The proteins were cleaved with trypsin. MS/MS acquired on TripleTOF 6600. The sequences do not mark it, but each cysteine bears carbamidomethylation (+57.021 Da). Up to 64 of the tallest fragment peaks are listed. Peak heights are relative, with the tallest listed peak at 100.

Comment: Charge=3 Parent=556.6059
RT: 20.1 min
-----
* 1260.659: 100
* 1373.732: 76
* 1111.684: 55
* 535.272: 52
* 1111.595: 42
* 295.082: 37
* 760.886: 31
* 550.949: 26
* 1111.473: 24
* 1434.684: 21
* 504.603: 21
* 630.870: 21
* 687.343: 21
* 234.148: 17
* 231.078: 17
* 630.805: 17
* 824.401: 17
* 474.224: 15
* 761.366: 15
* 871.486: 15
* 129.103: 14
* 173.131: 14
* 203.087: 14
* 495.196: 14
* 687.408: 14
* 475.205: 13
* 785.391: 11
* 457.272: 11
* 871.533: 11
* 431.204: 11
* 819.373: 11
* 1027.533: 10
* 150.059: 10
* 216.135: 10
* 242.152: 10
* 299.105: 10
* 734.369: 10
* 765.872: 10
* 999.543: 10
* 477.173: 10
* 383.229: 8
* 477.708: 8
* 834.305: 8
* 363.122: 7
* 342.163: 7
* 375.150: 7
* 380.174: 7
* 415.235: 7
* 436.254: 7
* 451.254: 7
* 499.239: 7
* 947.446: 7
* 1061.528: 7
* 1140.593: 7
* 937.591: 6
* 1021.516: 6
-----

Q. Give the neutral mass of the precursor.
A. The calculation (m/z − 1.00728) × 3 returns 1666.796 Da.

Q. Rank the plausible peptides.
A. M(ox)M(ox)ISLLQANRDESK
How sure: very high

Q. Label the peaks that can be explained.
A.
1260.659,y11
1373.732,y12
535.272,precursor-CH4SO³⁺
295.082,b2
760.886,y13²⁺
550.949,precursor-NH3³⁺
1434.684,b12
234.148,y2
231.078,b2-CH4SO
474.224,y8²⁺
761.366,b13²⁺
129.103,y1-H2O
495.196,b4
431.204,b4-CH4SO
819.373,y7
216.135,y2-H2O
242.152,int(LQ)
477.173,b4-H2O
380.174,a3
947.446,y8

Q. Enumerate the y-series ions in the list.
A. y2, y7, y8, y11, y12 and y13.

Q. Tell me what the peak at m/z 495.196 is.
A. The signal at m/z 495.196 is annotated b4: the first 4 residues (MMIS), charge 1+.